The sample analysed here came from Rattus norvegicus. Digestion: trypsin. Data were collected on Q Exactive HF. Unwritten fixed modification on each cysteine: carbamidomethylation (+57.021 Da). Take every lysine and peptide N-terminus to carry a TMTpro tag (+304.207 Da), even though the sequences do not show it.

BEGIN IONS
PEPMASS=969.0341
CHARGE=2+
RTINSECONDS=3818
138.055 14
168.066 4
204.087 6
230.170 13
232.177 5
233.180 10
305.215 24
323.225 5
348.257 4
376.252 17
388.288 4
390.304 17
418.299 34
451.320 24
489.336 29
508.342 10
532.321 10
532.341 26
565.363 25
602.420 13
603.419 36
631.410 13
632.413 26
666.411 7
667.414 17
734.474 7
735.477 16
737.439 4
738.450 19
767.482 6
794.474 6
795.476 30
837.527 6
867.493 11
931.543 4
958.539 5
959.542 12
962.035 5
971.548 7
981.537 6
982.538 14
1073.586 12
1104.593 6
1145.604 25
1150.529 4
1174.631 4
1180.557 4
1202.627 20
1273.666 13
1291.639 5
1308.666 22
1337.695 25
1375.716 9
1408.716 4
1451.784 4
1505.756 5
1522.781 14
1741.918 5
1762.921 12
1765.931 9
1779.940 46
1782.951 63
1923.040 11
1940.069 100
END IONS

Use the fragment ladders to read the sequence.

Neutral precursor mass: 1936.054 Da, from m/z 969.0341 at charge 2+.

Here is the y series, read from the C-terminus and starting from water plus a proton (19.018):
y1 451.320: +432.302 = K(+304.21)
y2 508.342: +57.022 = G
y3 565.363: +57.021 = G
y4 666.411: +101.048 = T
From: last y ion; to: whole peptide (MH+); difference: 1270.65 = an open gap

b-ion series, N-terminus onward, starting at 1.007 (a proton):
b1 418.299: +417.292 = L/I with the terminal +304.21
b2 532.341: +114.042 = N
b3 631.410: +99.069 = V
b4 794.474: +163.064 = Y

Between the cleavages of b 794.474 and y 666.411, by the precursor mass: 477.18 = an open gap

Partial sequence: LNVY(477.18 Da)TGGK. L is written for L/I.

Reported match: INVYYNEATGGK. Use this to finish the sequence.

477.18 = YNEA (calculated 477.186)
The peptide's calculated mass is 1936.055 Da.

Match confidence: 99%
Peak assignments: 603.419 a(3), 418.299 b(1), 532.341 b(2), 565.363 y(3), 305.215 intact tag, 451.320 y(1), 390.304 a(1), 631.410 b(3), 508.342 y(2), 666.411 y(4), 794.474 b(4)